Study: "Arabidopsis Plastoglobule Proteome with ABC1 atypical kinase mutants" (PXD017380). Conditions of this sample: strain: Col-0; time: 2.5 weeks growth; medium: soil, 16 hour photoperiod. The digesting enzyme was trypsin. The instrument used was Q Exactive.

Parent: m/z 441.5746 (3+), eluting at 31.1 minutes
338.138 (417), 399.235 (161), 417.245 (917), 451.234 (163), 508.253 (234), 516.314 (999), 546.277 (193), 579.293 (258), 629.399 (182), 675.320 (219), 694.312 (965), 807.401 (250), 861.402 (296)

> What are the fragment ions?
y3-H2O (399.235); y3 (417.245); b4 (451.234); b5 (508.253); y4 (516.314); b6 (579.293); y5 (629.399); b7 (694.312); b8 (807.401)

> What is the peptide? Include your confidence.
#1 AHELGADLVEIR (confidence 0.99)

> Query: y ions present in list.
y3, y4 and y5.

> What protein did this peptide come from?
Bifunctional 3-dehydroquinate dehydratase/shikimate dehydrogenase, chloroplastic (EMB3004, Q9SQT8), residues 115 to 126 (shared; other genes: 2).